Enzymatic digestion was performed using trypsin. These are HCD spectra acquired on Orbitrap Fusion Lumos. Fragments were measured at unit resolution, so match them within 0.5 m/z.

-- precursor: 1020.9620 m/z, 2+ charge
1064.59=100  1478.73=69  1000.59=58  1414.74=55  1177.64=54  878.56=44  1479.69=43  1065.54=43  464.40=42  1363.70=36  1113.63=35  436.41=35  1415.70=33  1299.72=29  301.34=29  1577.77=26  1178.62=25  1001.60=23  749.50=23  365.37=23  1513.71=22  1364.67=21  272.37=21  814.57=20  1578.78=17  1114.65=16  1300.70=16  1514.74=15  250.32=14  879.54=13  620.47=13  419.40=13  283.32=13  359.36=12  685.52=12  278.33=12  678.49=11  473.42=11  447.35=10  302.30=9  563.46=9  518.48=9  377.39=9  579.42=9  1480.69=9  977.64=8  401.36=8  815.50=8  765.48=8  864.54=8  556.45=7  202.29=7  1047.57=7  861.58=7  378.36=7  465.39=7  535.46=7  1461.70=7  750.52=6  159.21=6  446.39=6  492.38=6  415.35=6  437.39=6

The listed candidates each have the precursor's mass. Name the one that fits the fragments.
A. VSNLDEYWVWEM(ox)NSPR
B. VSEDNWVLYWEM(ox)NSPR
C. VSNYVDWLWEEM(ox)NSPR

C, that is, VSNYVDWLWEEM(ox)NSPR. Totals of matched b and y ions: 7 for A, 5 for B and 17 for C.

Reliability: near certain, 99%
Assignments: y2 (272.37); b3-H2O (283.32); b3 (301.34); y3 (359.36); a4 (436.41); b4-H2O (446.39); b4-NH3 (447.35); b4 (464.40); b4 M+1 (465.39); y4 (473.42); a5 (535.46); b5 (563.46); y5 (620.47); b6 (678.49); y6 (749.50); y6 M+1 (750.52); y7-NH3 (861.58); b7 (864.54); y7 (878.56); y7 M+1 (879.54); b8 (977.64); y8-NH3 (1047.57); y8 (1064.59); y8 M+1 (1065.54); y9 (1177.64); y9 M+1 (1178.62); y10 (1363.70); y10 M+1 (1364.67); y11-NH3 (1461.70); y11 (1478.73); y11 M+1 (1479.69); y12 (1577.77); y12 M+1 (1578.78)